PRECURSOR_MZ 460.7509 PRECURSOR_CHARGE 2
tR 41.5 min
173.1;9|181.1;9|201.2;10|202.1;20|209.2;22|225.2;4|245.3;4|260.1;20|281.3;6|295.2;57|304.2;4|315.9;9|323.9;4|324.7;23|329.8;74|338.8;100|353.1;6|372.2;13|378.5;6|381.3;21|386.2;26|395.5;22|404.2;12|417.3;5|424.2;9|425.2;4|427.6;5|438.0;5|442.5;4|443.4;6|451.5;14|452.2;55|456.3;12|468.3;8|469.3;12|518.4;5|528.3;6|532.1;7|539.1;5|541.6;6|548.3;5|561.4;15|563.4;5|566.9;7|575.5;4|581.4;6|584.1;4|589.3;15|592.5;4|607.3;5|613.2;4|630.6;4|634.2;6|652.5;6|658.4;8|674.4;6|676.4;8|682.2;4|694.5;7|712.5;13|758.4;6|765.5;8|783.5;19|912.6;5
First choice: HASGVHSLL [99%]
Cleavages seen: 7 of 8
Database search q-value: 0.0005
From protein: Coiled-coil-helix-coiled-coil-helix domain-containing protein 10, mitochondrial (CHCHD10, A0A6J0SCS1)
Organism: Pogona vitticeps
Observed mass: 919.487 Da
Fragment ions:
173.1;9 <unassigned>|181.1;9 <a2>|201.2;10 <unassigned>|202.1;20 <unassigned>|209.2;22 <b2>|225.2;4 <unassigned>|245.3;4 <y2>|260.1;20 <unassigned>|281.3;6 <unassigned>|295.2;57 <b6^2>|304.2;4 <unassigned>|315.9;9 <unassigned>|323.9;4 <unassigned>|324.7;23 <unassigned>|329.8;74 <b7-H2O^2>|338.8;100 <b7^2>|353.1;6 <b4>|372.2;13 <unassigned>|378.5;6 <unassigned>|381.3;21 <unassigned>|386.2;26 <unassigned>|395.5;22 <b8^2>|404.2;12 <unassigned>|417.3;5 <unassigned>|424.2;9 <unassigned>|425.2;4 <unassigned>|427.6;5 <unassigned>|438.0;5 <unassigned>|442.5;4 <unassigned>|443.4;6 <unassigned>|451.5;14 <unassigned>|452.2;55 <unassigned>|456.3;12 <unassigned>|468.3;8 <unassigned>|469.3;12 <y4>|518.4;5 <unassigned>|528.3;6 <unassigned>|532.1;7 <unassigned>|539.1;5 <unassigned>|541.6;6 <unassigned>|548.3;5 <unassigned>|561.4;15 <unassigned>|563.4;5 <unassigned>|566.9;7 <unassigned>|575.5;4 <unassigned>|581.4;6 <unassigned>|584.1;4 <unassigned>|589.3;15 <b6>|592.5;4 <unassigned>|607.3;5 <unassigned>|613.2;4 <unassigned>|630.6;4 <unassigned>|634.2;6 <unassigned>|652.5;6 <unassigned>|658.4;8 <b7-H2O>|674.4;6 <unassigned>|676.4;8 <b7>|682.2;4 <unassigned>|694.5;7 <y7-H2O>|712.5;13 <y7>|758.4;6 <unassigned>|765.5;8 <y8-H2O>|783.5;19 <y8>|912.6;5 <unassigned>

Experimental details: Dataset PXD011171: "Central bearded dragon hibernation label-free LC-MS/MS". The sample under study is from Pogona vitticeps. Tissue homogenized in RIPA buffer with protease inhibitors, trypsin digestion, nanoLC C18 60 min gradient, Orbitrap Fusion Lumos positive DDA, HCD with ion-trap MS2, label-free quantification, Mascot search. Protein cleavage by trypsin. These spectra were measured on Orbitrap Fusion Lumos. MS2 resolution: low (0.5 m/z tolerance).